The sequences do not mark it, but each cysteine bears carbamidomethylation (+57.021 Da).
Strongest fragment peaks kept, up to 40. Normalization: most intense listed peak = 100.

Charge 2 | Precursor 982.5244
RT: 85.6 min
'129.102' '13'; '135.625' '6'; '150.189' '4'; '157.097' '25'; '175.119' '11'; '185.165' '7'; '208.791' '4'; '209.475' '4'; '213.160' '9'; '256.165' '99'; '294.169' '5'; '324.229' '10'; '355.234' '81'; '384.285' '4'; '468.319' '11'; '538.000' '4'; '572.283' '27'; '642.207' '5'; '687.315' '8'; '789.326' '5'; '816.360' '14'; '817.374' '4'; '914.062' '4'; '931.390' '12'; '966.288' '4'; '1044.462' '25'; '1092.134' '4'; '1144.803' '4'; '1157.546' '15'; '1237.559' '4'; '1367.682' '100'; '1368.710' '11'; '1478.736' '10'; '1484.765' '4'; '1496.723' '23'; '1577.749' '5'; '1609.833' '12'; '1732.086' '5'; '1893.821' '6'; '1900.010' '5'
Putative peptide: (carb)-LVVIEPLLIDEDYYAR
Conf.: 99%
PTMs: carbamylation on the N-terminus | Molecular formula: C91H142N20O28 | Intensity explained: 78% | Neutral mass: 1963.034 Da | Order not fixed by the main ion series: P6-L7, I9-D10, Y13-A15
Matched peaks: 175.119 is y1; 572.283 is y4; 687.315 is y5; 816.360 is y6; 1044.462 is y8; 1157.546 is y9; 1367.682 is y11; 1496.723 is y12; 157.097 is b1; 256.165 is b2; 355.234 is b3; 468.319 is b4; 129.102 is a1; 185.165 is internal VI-CO; 213.160 is internal VI; 324.229 is internal PLL

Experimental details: Material from Homo sapiens was analysed. Sample conditions: clinical group: histologically normal; time: adult; material: monocytes; extract: basic reversed-phase peptide fractionation; method: basic reversed-phase fractionation, LTQ Orbitrap Elite; fraction: 22. Precursor fragmentation: HCD.